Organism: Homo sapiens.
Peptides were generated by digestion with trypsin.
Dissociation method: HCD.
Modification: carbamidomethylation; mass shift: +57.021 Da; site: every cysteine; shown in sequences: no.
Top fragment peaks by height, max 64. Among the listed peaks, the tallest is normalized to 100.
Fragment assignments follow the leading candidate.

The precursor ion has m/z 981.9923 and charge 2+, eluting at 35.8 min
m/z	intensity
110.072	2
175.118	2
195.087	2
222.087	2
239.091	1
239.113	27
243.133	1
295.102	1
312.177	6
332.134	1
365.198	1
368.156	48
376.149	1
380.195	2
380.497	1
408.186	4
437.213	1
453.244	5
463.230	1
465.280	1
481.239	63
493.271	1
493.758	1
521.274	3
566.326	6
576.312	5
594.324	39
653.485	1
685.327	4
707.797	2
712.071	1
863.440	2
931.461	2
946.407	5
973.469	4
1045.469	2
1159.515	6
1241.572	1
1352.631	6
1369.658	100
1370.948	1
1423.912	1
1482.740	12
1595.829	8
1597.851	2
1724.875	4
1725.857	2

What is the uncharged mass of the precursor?
That works out to 1961.970 Da: (m/z − 1.00728) × 2.

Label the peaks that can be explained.
175.118 is y1; 312.177 is y2; 946.407 is y7; 1045.469 is y8; 1159.515 is y9; 1369.658 is y11; 685.327 is y11 2+; 1482.740 is y12; 1595.829 is y13; 1724.875 is y14; 931.461 is y15 2+; 239.113 is b2; 368.156 is b3; 481.239 is b4; 594.324 is b5; 1352.631 is y11-NH3; 463.230 is b4-H2O; 576.312 is b5-H2O; 453.244 is a4; 566.326 is a5; 973.469 is precursor-NH3 2+; 243.133 is internal EI; 493.271 is internal HEII; 110.072 is immonium H

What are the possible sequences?
THEIIPINVNNNYEHR
Match probability: 0.99

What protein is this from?
Protein sprouty homolog 1 (SPRY1, O43609), residues 77 to 92.

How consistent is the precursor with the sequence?
The theoretical m/z is 981.9927, which gives an error of -0.4 ppm.